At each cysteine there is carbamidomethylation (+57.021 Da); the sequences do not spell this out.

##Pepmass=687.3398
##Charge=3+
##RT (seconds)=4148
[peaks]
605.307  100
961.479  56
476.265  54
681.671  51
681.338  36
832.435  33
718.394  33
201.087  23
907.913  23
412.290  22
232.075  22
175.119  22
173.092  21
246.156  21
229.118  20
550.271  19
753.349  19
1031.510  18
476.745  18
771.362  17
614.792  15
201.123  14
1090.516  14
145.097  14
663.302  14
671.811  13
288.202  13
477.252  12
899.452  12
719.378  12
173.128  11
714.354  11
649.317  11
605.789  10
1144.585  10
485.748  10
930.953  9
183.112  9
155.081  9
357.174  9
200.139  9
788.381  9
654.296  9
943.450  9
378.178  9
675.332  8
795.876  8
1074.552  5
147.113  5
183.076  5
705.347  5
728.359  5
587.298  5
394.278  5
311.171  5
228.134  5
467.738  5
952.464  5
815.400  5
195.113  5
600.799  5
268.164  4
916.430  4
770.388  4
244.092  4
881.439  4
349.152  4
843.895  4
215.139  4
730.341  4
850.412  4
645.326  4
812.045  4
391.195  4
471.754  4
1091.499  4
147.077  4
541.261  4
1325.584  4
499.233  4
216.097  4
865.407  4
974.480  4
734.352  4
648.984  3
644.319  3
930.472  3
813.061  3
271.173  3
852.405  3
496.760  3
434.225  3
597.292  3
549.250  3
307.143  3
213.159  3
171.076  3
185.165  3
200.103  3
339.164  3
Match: EALERGDKAEENIEGMIR
Probability: 0.99
Alternatives: none close
PTMs: none | Molecular formula: C84H142N26O32S | Theoretical neutral mass: 2059.0004 Da | Precursor error: -1.4 ppm | Intensity explained: 61% | Cleavages seen: 11 of 17 | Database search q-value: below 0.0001 | Protein match: Uncharacterized protein (NEMVEDRAFT_v1g63023, A7RM94) | Protein positions: 27-44
Ion assignments:
mz,ion
173.092,a(2)
175.119,y(1)
183.076,b(2)-H2O
200.139,internal KA
201.087,b(2)
216.097,internal EN-CO
228.134,internal NI
244.092,internal EN
271.173,y(2)-NH3
288.202,y(2)
339.164,internal ENI-H2O
357.174,internal ENI
476.265,y(4)
476.745,b(9)-H2O^2+
485.748,b(9)^2+
541.261,b(10)-H2O^2+
550.271,b(10)^2+
587.298,y(5)-H2O
605.307,y(5)
605.789,b(11)-H2O^2+
614.792,b(11)^2+
645.326,y(11)^2+
663.302,b(12)-NH3^2+
671.811,b(12)^2+
681.338,parent-H2O^3+
681.671,parent-NH3^3+
718.394,y(6)
728.359,b(13)^2+
753.349,b(7)-H2O
771.362,b(7)
815.400,y(7)-NH3
832.435,y(7)
865.407,y(15)-NH3^2+
881.439,b(8)-H2O
899.452,b(8)
930.472,y(16)^2+
943.450,b(17)^2+
961.479,y(8)
1090.516,y(9)
1325.584,b(12)-NH3

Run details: Sample organism: Nematostella vectensis. enzyme=trypsin. Which instrument and fragmentation? Q Exactive and HCD.